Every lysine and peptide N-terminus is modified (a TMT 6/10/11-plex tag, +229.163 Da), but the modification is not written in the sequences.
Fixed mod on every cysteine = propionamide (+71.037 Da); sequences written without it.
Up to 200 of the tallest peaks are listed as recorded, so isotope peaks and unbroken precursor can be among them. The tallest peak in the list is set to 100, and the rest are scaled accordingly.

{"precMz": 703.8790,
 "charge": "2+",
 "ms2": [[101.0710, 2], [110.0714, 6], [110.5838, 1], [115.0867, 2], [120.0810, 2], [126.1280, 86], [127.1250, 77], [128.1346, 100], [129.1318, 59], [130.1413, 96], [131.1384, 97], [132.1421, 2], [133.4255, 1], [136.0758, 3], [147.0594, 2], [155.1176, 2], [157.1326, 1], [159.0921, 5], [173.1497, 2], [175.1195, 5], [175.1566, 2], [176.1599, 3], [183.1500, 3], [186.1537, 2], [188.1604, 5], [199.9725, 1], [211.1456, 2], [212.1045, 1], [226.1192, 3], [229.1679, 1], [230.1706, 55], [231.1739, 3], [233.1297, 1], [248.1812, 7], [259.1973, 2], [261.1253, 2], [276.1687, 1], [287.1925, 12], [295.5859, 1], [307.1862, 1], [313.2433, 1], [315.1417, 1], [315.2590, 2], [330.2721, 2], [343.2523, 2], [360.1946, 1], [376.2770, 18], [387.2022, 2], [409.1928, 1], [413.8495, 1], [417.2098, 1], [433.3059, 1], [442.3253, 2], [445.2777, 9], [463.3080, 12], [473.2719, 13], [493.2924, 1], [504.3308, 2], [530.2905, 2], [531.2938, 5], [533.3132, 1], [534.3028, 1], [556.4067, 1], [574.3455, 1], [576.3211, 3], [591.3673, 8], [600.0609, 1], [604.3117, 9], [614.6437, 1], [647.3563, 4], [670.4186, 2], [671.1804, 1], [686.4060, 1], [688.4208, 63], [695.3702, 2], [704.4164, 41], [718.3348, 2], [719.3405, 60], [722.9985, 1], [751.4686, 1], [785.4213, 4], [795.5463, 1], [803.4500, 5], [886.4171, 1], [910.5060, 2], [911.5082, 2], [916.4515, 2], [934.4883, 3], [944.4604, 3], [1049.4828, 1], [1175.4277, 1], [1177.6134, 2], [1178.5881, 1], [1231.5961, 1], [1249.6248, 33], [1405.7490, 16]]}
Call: GWMDPQSK
Certainty: 0.99
PTMs: only the fixed ones
Elemental formula: C57[13C]8H101N13[15N]2O17S
Precursor error: +0.3 ppm
Matched intensity: 79%
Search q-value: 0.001
Protein match: P2X purinoceptor 7 (P2rx7, Q9Z1M0)
Protein's organism: Mus musculus
Observed mass: 1405.743 Da
Stretches of unproven order: none
Peak annotations:
  101.0710 immonium Q
  126.1280 reporter ion
  127.1250 reporter ion
  128.1346 reporter ion
  129.1318 reporter ion
  130.1413 reporter ion
  131.1384 reporter ion
  132.1421 reporter ion M+1
  159.0921 immonium W
  226.1192 internal PQ
  230.1706 intact tag
  231.1739 intact tag M+1
  259.1973 a1
  287.1925 b1
  376.2770 y1
  445.2777 a2
  463.3080 y2
  473.2719 b2
  574.3455 y3-NH3
  576.3211 a3
  591.3673 y3
  604.3117 b3
  688.4208 y4
  695.3702 precursor-NH3^2
  719.3405 b4
  803.4500 y5
  916.4515 a6
  934.4883 y6
  944.4604 b6

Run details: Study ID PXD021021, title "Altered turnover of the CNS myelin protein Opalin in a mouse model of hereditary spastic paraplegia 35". Species: Mus musculus. Protease used: trypsin. The instrument was LTQ Orbitrap Velos. Fragment m/z values are singly charged equivalents where a charge could be assigned, and as recorded otherwise.